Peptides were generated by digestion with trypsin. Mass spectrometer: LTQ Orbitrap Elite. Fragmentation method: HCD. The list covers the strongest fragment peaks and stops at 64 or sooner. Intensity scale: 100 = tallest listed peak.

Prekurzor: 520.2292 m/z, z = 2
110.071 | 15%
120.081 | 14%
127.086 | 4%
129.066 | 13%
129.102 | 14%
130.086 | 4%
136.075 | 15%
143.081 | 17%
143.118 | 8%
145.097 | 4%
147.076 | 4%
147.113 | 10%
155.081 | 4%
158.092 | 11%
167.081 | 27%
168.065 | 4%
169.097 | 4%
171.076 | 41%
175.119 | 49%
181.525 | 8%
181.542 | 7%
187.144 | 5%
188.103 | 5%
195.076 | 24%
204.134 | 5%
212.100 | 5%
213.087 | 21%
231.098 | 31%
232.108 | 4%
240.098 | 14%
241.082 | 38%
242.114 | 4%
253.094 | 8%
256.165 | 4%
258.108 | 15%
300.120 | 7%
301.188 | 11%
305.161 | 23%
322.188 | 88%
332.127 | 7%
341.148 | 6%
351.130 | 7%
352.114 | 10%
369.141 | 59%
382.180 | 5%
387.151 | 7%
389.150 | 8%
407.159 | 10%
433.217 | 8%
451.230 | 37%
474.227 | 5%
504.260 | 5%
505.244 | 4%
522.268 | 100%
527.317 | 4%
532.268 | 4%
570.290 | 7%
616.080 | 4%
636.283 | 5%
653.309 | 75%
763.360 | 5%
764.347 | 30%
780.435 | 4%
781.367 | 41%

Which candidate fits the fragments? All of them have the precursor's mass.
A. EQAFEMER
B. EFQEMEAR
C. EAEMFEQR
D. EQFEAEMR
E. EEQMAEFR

Option E, EEQMAEFR. Matched b and y ions by option: 2 for A, 2 for B, 1 for C, 2 for D and 7 for E.

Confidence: 99%
Ion assignments: {"175.119": "y1+", "322.188": "y2+", "451.230": "y3+", "522.268": "y4+", "653.309": "y5+", "781.367": "y6+", "387.151": "b3+", "158.092": "y1-NH3+", "305.161": "y2-NH3+", "433.217": "y3-H2O+", "504.260": "y4-H2O+", "505.244": "y4-NH3+", "636.283": "y5-NH3+", "763.360": "y6-H2O+", "764.347": "y6-NH3+", "382.180": "y6-H2O++", "241.082": "b2-H2O+", "369.141": "b3-H2O+", "231.098": "a2+", "240.098": "EQ-H2O internal", "258.108": "EQ internal", "332.127": "MAE internal", "389.150": "EQM internal", "120.081": "F immonium"}